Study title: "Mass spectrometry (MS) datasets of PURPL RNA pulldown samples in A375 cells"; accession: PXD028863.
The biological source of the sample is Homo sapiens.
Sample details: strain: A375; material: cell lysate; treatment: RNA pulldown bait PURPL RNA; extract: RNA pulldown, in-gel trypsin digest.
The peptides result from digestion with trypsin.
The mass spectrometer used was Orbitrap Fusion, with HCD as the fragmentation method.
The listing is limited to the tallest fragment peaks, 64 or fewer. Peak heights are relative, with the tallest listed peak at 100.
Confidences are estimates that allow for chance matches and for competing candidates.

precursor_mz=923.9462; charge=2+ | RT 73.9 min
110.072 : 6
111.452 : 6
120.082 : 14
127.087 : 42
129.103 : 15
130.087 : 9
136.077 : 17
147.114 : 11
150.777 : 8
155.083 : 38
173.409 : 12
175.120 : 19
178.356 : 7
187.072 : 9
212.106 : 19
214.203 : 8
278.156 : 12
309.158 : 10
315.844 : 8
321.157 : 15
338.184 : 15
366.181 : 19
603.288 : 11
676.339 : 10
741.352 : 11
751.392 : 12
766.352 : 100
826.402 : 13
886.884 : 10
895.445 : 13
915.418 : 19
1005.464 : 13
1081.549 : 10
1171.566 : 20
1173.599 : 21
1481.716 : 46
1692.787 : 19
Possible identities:
1. GPPNPNVEYIPFDEMK (confidence 0.90)
Mods: none
Molecular formula: C84H123N19O26S
Theoretical neutral mass: 1845.8607 Da
Precursor mass error: +9.3 ppm
Protein: Serine/threonine-protein phosphatase 4 regulatory subunit 2 (PPP4R2, Q9NY27)
Organism: Homo sapiens
Observed mass: 1845.878 Da
Peak labels:
| m/z | ion |
|---|---|
| 120.082 | imm F |
| 127.087 | a2+ |
| 129.103 | y1-H2O+ |
| 130.087 | y1-NH3+ |
| 136.077 | imm Y |
| 147.114 | y1+ |
| 155.083 | b2+ |
| 212.106 | internal PN |
| 278.156 | y2+ |
| 309.158 | internal PPN |
| 338.184 | a4+ |
| 366.181 | b4+ |
| 676.339 | b7+ |
| 741.352 | y12++ |
| 766.352 | y6+ |
| 895.445 | y15++ |
| 1081.549 | b10+ |
| 1481.716 | y12+ |
| 1692.787 | y14+ |